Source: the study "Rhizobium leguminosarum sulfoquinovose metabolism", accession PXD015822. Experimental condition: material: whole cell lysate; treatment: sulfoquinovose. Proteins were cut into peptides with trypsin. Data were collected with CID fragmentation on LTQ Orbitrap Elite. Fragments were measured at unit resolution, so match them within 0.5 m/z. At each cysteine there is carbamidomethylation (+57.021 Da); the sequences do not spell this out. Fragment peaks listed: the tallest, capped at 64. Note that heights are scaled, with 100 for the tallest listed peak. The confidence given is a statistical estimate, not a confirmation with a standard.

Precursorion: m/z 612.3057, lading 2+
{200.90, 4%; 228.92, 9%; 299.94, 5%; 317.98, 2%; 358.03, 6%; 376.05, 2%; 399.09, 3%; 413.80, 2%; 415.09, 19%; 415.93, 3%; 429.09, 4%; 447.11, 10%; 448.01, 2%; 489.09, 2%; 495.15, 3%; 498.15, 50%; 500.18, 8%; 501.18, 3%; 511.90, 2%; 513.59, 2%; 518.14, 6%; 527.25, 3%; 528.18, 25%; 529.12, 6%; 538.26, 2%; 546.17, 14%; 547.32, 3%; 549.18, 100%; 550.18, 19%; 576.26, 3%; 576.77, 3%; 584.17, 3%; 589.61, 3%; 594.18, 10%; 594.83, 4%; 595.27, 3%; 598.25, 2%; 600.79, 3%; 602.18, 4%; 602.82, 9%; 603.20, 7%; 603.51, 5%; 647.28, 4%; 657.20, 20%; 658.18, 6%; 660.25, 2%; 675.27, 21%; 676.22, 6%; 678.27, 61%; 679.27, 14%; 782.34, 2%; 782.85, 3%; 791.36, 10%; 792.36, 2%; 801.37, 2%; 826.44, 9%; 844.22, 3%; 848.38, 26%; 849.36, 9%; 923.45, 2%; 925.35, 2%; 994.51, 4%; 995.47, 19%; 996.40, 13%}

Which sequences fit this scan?
EVFGLEPGGYR
Confidence: firm
Other candidates: -

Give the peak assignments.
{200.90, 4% [?]; 228.92, 9% [b2]; 299.94, 5% [?]; 317.98, 2% [?]; 358.03, 6% [b3-H2O]; 376.05, 2% [b3]; 399.09, 3% [?]; 413.80, 2% [?]; 415.09, 19% [b4-H2O]; 415.93, 3% [b4-H2O isotope]; 429.09, 4% [?]; 447.11, 10% [?]; 448.01, 2% [?]; 489.09, 2% [?]; 495.15, 3% [?]; 498.15, 50% [y9 2+]; 500.18, 8% [?]; 501.18, 3% [?]; 511.90, 2% [?]; 513.59, 2% [?]; 518.14, 6% [?]; 527.25, 3% [?]; 528.18, 25% [b5-H2O]; 529.12, 6% [b5-H2O isotope]; 538.26, 2% [?]; 546.17, 14% [b5]; 547.32, 3% [b5 isotope]; 549.18, 100% [y5]; 550.18, 19% [y5 isotope]; 576.26, 3% [?]; 576.77, 3% [?]; 584.17, 3% [?]; 589.61, 3% [?]; 594.18, 10% [?]; 594.83, 4% [?]; 595.27, 3% [?]; 598.25, 2% [?]; 600.79, 3% [?]; 602.18, 4% [?]; 602.82, 9% [?]; 603.20, 7% [?]; 603.51, 5% [?]; 647.28, 4% [a6]; 657.20, 20% [b6-H2O]; 658.18, 6% [b6-H2O isotope]; 660.25, 2% [y6-H2O]; 675.27, 21% [b6]; 676.22, 6% [b6 isotope]; 678.27, 61% [y6]; 679.27, 14% [y6 isotope]; 782.34, 2% [?]; 782.85, 3% [?]; 791.36, 10% [y7]; 792.36, 2% [y7 isotope]; 801.37, 2% [a8]; 826.44, 9% [?]; 844.22, 3% [?]; 848.38, 26% [y8]; 849.36, 9% [y8 isotope]; 923.45, 2% [?]; 925.35, 2% [?]; 994.51, 4% [?]; 995.47, 19% [y9]; 996.40, 13% [y9 isotope]}

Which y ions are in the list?
y5, y6, y7, y8 and y9.